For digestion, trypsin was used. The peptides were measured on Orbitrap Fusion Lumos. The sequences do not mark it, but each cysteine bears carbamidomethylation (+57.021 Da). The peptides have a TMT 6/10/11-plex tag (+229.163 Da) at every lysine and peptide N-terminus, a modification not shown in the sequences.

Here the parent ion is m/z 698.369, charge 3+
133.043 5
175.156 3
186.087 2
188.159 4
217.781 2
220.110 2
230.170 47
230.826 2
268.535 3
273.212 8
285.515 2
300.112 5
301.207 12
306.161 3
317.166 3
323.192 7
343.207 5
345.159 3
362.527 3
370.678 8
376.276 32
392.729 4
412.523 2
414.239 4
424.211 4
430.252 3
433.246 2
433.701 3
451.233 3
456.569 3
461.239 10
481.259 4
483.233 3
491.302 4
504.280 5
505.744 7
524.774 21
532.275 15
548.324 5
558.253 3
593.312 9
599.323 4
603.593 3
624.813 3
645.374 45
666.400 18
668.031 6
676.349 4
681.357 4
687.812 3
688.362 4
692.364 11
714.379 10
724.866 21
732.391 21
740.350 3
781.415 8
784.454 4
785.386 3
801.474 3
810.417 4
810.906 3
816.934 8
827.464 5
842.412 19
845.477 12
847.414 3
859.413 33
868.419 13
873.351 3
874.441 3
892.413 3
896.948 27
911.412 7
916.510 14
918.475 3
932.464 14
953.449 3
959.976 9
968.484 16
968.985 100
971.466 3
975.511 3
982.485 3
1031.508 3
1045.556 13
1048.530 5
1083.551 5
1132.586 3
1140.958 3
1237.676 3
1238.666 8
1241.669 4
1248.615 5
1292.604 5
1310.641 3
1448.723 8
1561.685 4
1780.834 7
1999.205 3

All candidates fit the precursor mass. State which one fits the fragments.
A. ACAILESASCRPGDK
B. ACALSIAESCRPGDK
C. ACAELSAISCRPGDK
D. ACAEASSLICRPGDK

Candidate B.

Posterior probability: 0.99
Fragment assignments: 376.276 y1, 491.302 y2, 548.324 y3, 645.374 y4, 323.192 y4++, 801.474 y5, 481.259 y6++, 524.774 y7++, 1248.615 y9, 624.813 y9++, 681.357 y10++, 781.415 y12++, 816.934 y13++, 896.948 y14++, 301.207 b1, 461.239 b2, 532.275 b3, 732.391 b5, 845.477 b6, 916.510 b7, 1045.556 b8, 1132.586 b9, 1448.723 b11, 724.866 b11++, 859.413 b14++, 784.454 y5-NH3, 392.729 y5-NH3++, 1031.508 y7-NH3, 714.379 b5-H2O, 827.464 b6-H2O, 273.212 a1, 433.246 a2, 504.280 a3, 692.364 precursor-H2O+++, 345.159 int. CAL, 133.043 imm(C(cam)), 230.170 whole tag